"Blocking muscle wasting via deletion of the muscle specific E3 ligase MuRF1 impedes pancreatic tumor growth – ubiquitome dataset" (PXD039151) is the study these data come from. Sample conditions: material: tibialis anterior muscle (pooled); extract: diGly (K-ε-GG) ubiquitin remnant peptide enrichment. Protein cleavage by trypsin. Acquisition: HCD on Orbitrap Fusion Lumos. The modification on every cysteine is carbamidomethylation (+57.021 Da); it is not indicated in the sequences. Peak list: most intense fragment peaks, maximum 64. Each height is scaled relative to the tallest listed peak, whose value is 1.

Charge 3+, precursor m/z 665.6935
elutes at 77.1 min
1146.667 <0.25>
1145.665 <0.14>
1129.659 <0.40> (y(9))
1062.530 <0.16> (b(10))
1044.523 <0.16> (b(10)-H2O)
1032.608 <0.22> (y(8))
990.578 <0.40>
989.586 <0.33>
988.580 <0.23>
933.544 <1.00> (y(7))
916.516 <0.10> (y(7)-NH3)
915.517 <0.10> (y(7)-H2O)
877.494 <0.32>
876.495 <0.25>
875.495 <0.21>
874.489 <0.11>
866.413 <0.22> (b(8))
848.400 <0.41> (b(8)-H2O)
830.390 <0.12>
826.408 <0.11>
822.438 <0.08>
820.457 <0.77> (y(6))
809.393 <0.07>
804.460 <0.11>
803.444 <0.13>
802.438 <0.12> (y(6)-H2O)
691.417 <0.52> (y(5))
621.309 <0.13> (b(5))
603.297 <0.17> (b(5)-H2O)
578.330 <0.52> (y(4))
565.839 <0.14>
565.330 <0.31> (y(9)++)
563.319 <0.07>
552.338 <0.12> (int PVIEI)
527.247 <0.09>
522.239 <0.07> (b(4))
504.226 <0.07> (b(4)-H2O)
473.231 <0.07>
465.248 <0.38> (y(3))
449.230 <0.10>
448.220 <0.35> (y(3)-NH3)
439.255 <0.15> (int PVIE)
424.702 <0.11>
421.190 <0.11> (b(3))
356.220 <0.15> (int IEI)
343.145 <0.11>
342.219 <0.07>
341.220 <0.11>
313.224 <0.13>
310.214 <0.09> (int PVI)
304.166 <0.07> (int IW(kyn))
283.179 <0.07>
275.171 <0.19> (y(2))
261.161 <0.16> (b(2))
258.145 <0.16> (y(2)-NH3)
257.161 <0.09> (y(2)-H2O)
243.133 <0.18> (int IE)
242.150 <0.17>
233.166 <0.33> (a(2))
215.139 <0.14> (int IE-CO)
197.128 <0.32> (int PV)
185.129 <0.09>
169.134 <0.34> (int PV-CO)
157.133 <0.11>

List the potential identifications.
- FLCTVSGTPVIEIIW(kyn)QK	0.90

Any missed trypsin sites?
It has none.

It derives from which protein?
Titin (Ttn, A2ASS6), residues 4458 to 4474.